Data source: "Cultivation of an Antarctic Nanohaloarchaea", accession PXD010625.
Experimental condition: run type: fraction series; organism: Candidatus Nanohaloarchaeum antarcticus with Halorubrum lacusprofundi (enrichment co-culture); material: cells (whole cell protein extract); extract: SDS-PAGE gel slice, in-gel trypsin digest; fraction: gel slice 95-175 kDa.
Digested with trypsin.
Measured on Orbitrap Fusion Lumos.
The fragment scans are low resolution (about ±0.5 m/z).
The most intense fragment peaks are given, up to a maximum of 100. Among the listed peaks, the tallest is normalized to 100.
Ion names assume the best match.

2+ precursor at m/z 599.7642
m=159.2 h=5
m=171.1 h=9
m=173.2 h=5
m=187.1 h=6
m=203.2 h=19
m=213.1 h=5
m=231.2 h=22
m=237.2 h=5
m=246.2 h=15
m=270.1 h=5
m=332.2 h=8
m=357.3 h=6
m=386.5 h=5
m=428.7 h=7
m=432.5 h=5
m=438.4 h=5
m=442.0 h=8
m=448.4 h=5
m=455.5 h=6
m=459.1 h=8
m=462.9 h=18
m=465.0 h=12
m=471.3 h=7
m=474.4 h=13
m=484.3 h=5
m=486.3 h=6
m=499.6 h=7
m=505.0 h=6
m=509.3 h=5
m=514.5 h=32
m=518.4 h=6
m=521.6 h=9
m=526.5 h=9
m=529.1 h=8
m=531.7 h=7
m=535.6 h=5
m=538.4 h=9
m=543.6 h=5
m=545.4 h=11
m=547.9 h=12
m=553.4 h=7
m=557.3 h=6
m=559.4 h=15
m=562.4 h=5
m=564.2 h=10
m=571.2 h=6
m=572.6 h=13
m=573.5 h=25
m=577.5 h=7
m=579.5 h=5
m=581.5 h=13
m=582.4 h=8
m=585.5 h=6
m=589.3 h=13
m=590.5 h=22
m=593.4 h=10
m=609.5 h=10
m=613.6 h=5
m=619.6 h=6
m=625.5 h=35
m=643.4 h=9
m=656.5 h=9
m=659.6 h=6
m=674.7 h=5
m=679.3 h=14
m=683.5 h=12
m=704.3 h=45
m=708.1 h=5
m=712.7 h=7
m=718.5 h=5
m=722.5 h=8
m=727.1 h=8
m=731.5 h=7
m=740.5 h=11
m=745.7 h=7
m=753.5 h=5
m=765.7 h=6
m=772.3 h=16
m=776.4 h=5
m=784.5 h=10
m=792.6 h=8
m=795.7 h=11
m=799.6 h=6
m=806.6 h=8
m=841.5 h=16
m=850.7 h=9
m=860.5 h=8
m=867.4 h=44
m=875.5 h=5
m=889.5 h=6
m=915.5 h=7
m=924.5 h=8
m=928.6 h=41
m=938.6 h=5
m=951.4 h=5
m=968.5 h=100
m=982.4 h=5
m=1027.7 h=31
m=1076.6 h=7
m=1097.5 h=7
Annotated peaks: 203.2 a2 | 213.1 b2-H2O | 231.2 b2 | 246.2 y2 | 332.2 b3 | 474.4 y4 | 571.2 y5-H2O | 589.3 y5 | 704.3 y6 | 867.4 y7 | 951.4 y8-NH3 | 968.5 y8 | 1097.5 y9
Best match: TETYDDLDAR (secure, 99%)
Modified residues: none
Mass error: -0.9 ppm
Explained intensity: 27%
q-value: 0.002
Stretches of unproven order: L7-D8, A9-R10